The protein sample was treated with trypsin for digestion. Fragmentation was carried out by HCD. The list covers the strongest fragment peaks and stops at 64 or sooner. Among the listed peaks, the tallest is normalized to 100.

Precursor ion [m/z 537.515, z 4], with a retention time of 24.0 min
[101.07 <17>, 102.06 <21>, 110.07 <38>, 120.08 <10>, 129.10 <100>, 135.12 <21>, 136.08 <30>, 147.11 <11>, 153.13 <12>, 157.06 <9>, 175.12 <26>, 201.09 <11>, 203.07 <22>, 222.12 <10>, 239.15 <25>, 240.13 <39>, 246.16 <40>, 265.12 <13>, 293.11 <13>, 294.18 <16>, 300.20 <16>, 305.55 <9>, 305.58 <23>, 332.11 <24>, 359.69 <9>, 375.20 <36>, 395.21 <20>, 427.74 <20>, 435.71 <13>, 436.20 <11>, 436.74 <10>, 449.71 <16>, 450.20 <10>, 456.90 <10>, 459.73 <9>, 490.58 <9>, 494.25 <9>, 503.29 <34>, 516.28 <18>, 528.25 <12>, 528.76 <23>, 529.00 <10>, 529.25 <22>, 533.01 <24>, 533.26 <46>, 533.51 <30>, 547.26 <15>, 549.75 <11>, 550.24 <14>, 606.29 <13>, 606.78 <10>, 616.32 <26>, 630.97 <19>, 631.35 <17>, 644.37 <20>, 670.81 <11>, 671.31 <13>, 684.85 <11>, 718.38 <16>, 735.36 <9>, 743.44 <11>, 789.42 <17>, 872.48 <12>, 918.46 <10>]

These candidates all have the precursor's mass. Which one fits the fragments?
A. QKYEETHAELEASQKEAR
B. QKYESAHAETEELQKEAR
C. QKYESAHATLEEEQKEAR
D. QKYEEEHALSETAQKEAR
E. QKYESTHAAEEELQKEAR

QKYEETHAELEASQKEAR, labeled A. b and y ions that find a matching peak: 19 for A, 6 for B, 6 for C, 8 for D and 6 for E.

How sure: high, 99%
Peak labels: 101.07 [a1], 102.06 [Imm-E], 110.07 [Imm-H], 120.08 [b2-H2O²⁺], 136.08 [Imm-Y], 175.12 [y1], 201.09 [internal AE], 239.15 [b2-H2O], 240.13 [y6³⁺], 246.16 [y2], 265.12 [internal YE-CO], 293.11 [internal YE], 359.69 [y6²⁺], 375.20 [y3], 395.21 [y7²⁺], 449.71 [b7-H2O²⁺], 450.20 [b7-NH3²⁺], 456.90 [y12³⁺], 459.73 [y8²⁺], 490.58 [y13³⁺], 503.29 [y4], 516.28 [y9²⁺], 533.01 [precursor-H2O⁴⁺], 533.26 [precursor-NH3⁴⁺], 533.51 [precursor-NH3⁴⁺ isotope], 549.75 [b9-H2O²⁺], 550.24 [b9-NH3²⁺], 606.29 [b10-H2O²⁺], 606.78 [b10-NH3²⁺], 616.32 [y11²⁺], 630.97 [y16³⁺], 631.35 [y5], 670.81 [b11-H2O²⁺], 671.31 [b11-NH3²⁺], 684.85 [y12²⁺], 718.38 [y6], 735.36 [y13²⁺], 789.42 [y7], 918.46 [y8]